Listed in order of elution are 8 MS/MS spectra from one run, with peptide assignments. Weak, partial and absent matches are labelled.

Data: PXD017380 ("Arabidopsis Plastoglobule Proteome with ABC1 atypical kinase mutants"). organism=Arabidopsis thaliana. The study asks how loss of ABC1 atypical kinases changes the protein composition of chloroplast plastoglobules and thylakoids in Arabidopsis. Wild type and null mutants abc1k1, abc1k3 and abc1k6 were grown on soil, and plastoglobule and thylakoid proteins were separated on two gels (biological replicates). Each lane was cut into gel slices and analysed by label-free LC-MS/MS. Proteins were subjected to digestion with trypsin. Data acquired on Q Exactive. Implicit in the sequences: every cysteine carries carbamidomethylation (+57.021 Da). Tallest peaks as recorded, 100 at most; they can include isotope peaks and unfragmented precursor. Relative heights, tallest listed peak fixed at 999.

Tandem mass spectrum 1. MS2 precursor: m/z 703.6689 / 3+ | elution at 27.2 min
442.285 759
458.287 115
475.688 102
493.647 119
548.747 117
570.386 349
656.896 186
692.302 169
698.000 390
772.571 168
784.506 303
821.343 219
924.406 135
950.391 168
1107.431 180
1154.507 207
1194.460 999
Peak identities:
  1194.460 b9
  442.285 y4
  698.000 precursor-NH3+++
  784.506 y7
  821.343 b6
  692.302 b5
  950.391 b7
Best candidate: YRENEEEEDMTIKPAVR
Est. probability: 0.90
Calculated mass: 2107.9844 Da; Precursor error: +0.2 ppm

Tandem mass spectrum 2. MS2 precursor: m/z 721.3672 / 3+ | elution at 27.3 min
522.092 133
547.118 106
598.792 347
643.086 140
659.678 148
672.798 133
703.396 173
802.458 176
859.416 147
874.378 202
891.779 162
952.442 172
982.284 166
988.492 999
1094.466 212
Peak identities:
  988.492 y17++
  802.458 y7
  703.396 y6
  859.416 b8
Best candidate: SVAEQTKDEDKEVLQSDIK
Est. probability: 0.60

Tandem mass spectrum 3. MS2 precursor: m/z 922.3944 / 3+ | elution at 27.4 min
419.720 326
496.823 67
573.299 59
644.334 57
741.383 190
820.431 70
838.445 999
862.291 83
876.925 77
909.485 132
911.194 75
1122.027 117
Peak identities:
  838.445 y10
  419.720 y10++
  741.383 y9
  909.485 y11
  820.431 y10-H2O
  573.299 y7
  644.334 y8
Best candidate: M[Oxidation]YQGAGGEAGGPGASGM[Oxidation]DDDAPPASGGAGPK
Est. probability: 0.60

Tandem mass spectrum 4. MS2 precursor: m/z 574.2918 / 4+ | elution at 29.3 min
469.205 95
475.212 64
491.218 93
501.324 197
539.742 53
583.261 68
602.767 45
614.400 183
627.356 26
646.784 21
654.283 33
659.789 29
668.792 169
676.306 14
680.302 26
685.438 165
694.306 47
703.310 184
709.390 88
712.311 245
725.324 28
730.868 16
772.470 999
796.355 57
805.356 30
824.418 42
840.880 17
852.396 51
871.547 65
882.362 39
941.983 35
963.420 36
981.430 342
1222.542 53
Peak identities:
  772.470 y7
  981.430 b9
  712.311 b14++
  501.324 y4
  703.310 b14-H2O++
  614.400 y5
  668.792 b13++
  685.438 y6
  491.218 b9++
  583.261 b11++
  871.547 y8
  475.212 b14+++
  796.355 b16-H2O++
  539.742 b10++
  1222.542 b12
  852.396 b8
  602.767 b12-H2O++
  963.420 b9-H2O
  805.356 b16++
  659.789 b13-H2O++
  840.880 b17++
Best candidate: VKEDHDGAEPSGNSVSAINLVR
Est. probability: 0.99
Calculated mass: 2293.1299 Da; Precursor error: +3.6 ppm

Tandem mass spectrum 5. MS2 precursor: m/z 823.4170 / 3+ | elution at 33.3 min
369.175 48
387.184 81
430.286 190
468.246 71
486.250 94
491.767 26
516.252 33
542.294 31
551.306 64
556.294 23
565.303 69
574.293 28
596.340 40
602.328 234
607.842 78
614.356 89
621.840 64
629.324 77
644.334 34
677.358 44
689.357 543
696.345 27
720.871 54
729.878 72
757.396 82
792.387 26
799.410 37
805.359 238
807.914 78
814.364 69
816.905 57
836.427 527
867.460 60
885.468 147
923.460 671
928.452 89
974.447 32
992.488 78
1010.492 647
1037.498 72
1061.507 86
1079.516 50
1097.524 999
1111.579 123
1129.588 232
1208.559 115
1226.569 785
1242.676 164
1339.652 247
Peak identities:
  1097.524 y11
  1226.569 y12
  923.460 y9
  1010.492 y10
  689.357 y7
  836.427 y8
  1339.652 y13
  602.328 y6
  1129.588 b10
  1242.676 b11
  885.468 b8
  1111.579 b10-H2O
  1208.559 y12-H2O
  486.250 b4
  614.356 b5
  387.184 b3
  807.914 b15-H2O++
  992.488 y10-H2O
  729.878 b13++
  468.246 b4-H2O
  565.303 b10++
  621.840 b11++
  867.460 b8-H2O
  816.905 b15++
  720.871 b13-H2O++
  1079.516 y11-H2O
  369.175 b3-H2O
  677.358 b12-H2O++
  596.340 b5-H2O
  792.387 y15++
  491.767 b9++
  556.294 b10-H2O++
Best candidate: EKEVKPSSPFLESSSFSGDAALR
Est. probability: 0.99
Calculated mass: 2467.2231 Da; Precursor error: +2.5 ppm

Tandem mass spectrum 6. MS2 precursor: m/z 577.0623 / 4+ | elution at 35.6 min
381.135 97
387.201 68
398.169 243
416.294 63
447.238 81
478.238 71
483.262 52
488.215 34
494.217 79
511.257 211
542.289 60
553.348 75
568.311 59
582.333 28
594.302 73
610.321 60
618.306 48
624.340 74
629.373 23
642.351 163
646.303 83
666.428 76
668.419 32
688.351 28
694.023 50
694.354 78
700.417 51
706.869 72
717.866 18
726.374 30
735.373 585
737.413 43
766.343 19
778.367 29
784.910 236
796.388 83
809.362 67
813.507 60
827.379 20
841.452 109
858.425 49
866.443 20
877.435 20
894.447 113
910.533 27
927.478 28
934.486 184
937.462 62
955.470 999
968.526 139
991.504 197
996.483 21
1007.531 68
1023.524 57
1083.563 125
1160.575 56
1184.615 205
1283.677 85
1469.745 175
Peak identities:
  955.470 y7
  735.373 y12++
  398.169 internal PNGE
  784.910 y13++
  1184.615 y9
  991.504 y17++
  934.486 y16++
  1469.745 y12
  642.351 y10++
  1083.563 y8
  841.452 y14++
  1283.677 y10
  646.303 internal PYTFH
  447.238 y3
  624.340 b6
  594.302 y4
  706.869 y11++
  478.238 y7++
  809.362 internal PYTFHY
  937.462 y7-H2O
  542.289 y8++
  610.321 internal PNGEIV
  858.425 y6
  737.413 b7
  726.374 y12-H2O++
Best candidate: IIPNGEIVGEVTKPYTFHYK
Est. probability: 0.60
Alternative assignments: ILPNGEIVGEVTKPYTFHYK (0.40)
Leucine and isoleucine cannot be told apart here.

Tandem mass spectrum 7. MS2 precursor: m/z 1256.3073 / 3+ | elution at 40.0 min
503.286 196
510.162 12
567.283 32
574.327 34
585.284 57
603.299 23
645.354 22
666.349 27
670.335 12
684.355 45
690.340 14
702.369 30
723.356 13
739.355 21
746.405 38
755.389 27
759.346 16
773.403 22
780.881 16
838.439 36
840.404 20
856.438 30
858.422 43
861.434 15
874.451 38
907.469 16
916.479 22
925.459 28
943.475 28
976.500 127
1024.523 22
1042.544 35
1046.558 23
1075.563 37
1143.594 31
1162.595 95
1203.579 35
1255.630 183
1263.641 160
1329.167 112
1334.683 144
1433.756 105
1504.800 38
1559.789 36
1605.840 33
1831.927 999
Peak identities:
  1831.927 y19
  503.286 y5
  1263.641 y13
  1334.683 y14
  976.500 y10
  1433.756 y15
  1162.595 y12
  585.284 b6-H2O
  684.355 b7-H2O
  858.422 y9-NH3
  874.451 b9
  1504.800 y16
  746.405 y8
  1075.563 y11
  1559.789 b16-H2O
  1042.544 b11-H2O
  574.327 y6
  1605.840 y17
  1143.594 b12-H2O
  856.438 b9-H2O
  702.369 b7
  943.475 b10-H2O
  755.389 b8-H2O
  603.299 b6
  773.403 b8
  645.354 y7
  916.479 y19++
  907.469 y19-H2O++
Best candidate: TVTETAVATSVTETSVATSVPETAVATSVTETAAPATSK
Est. probability: 0.90
Calculated mass: 3765.8895 Da; Precursor error: +2.8 ppm

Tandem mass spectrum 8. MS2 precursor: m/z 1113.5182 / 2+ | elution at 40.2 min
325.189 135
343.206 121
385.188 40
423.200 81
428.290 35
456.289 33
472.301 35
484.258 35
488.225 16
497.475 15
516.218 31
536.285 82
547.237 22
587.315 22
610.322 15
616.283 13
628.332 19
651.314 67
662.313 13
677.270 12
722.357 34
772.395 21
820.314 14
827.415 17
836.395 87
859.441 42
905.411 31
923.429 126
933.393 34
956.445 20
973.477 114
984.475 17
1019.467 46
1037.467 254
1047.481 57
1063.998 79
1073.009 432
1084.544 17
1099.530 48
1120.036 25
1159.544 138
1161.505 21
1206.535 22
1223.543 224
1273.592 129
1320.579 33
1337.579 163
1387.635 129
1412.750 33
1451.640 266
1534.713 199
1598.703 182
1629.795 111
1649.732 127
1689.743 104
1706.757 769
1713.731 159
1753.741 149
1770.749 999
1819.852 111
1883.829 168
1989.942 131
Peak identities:
  1770.749 y15
  1706.757 y15-CH4SO
  1451.640 y12
  1037.467 y9
  1223.543 y10
  1534.713 y13-CH4SO
  1598.703 y13
  1883.829 y16
  1337.579 y11
  1713.731 y14
  1753.741 y15-NH3
  1159.544 y10-CH4SO
  325.189 b4-H2O
  1273.592 y11-CH4SO
  1387.635 y12-CH4SO
  1649.732 y14-CH4SO
  923.429 y8
  973.477 y9-CH4SO
  836.395 y7
  536.285 y4
  423.200 y3
  651.314 y5
  1019.467 y9-H2O
  428.290 a5
  722.357 y6
  1320.579 y11-NH3
  456.289 b5
  905.411 y8-H2O
  587.315 y5-CH4SO
  1206.535 y10-NH3
  772.395 y7-CH4SO
  628.332 b7
  610.322 b7-H2O
Best candidate: AASLIGDFNNWNSNADIM[Oxidation]TR
Est. probability: 0.99
Calculated mass: 2225.0171 Da; Precursor error: +2.1 ppm